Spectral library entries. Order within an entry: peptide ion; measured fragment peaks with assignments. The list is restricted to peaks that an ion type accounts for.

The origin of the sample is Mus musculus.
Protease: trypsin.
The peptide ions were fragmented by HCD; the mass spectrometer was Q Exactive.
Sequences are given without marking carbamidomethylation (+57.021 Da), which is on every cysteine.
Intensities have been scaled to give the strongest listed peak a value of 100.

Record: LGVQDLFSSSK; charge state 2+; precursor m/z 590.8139
[120.081, 63] [immonium F]|[129.103, 70] [y1-18]|[130.086, 9] [y1-17]|[143.118, 14] [a2]|[147.113, 26] [y1]|[157.098, 8] [int(GV)]|[171.112, 49] [b2]|[216.136, 9] [y2-18]|[228.134, 14] [int(VQ)]|[234.146, 40] [y2]|
[235.109, 13] [int(FS)]|[244.094, 32] [int(QD)]|[285.153, 9] [int(GVQ)]|[321.178, 49] [y3]|[357.178, 27] [int(QDL)]|[400.181, 9] [int(GVQD)]|[408.210, 100] [y4]|[447.222, 15] [y8-18(2+)]|[555.275, 71] [y5]|[668.358, 48] [y6]|
[783.384, 83] [y7]|[894.427, 64] [y8-17]|[911.449, 46] [y8]|[1067.542, 48] [y10]
Estimated probability: 99%